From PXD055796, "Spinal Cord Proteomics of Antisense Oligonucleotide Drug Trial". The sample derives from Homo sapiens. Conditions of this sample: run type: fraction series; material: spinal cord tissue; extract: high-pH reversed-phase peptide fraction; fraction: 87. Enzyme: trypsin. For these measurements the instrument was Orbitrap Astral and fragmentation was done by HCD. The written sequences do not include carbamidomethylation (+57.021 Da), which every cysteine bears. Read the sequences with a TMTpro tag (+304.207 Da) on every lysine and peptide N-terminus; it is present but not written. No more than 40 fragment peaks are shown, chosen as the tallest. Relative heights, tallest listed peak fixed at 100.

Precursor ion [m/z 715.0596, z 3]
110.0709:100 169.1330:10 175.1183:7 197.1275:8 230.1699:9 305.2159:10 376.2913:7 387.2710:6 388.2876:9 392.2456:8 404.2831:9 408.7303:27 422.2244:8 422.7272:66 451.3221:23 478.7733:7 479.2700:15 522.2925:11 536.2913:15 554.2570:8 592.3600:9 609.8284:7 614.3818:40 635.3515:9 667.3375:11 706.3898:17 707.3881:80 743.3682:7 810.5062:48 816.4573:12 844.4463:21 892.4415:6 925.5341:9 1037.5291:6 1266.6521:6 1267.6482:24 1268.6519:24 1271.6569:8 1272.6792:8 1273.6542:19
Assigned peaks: 451.3221 -> y1 +K | 614.3818 -> y2 +Y | 810.5062 -> y4 +PV | 925.5341 -> y5 +D | 404.2831 -> b1 +V | 592.3600 -> b3 +TS | 707.3881 -> b4 +D | 844.4463 -> b5 +H | 422.7272 -> b5(2+) | 479.2700 -> b6(2+) +I | 536.2913 -> b7(2+) +N | 609.8284 -> b8(2+) +F | 667.3375 -> b9(2+) +D | 376.2913 -> a1 | 816.4573 -> a5 | 169.1330 -> int. PV-CO | 197.1275 -> int. PV | 110.0709 -> imm(H) | 305.2159 -> intact tag
Likeliest peptide: VTSDHINFDPVYK (prob. 0.99)
Error: -1.7 ppm
Backbone bonds with an ion: 10 of 12
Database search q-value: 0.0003
From protein: Interleukin-6 receptor subunit beta (IL6ST, P40189)
Precursor neutral mass: 2142.157 Da
Order not fixed by the main ion series: T2-S3, P10-V11